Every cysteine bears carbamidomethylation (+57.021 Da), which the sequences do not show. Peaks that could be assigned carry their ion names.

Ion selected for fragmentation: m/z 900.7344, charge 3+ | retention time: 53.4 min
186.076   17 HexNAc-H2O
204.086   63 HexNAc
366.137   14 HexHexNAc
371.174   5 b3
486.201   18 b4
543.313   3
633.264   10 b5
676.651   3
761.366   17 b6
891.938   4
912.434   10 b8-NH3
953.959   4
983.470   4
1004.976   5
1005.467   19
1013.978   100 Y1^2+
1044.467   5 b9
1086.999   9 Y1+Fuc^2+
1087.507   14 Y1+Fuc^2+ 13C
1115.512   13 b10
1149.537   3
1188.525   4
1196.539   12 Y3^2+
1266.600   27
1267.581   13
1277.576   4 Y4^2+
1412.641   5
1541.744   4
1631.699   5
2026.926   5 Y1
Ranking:
1. CPLDFKPADAN[+876.3223]FTATR: fairly confident
Formula: C114H178N24O49S
Precursor mass error: -3.0 ppm
Bond coverage: 6 of 15
Protein: Chitin-binding type-2 domain-containing protein (100123586, A0A7M7G9E5)
Position in protein: 441-456
Precursor neutral mass: 2699.181 Da
Order not fixed by the main ion series: C1-L3, P7-D9, N11-R16

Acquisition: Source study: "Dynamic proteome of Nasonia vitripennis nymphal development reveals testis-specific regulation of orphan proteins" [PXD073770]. The origin of the sample is Nasonia vitripennis. Protein cleavage by trypsin. The spectra were recorded on Q Exactive HF.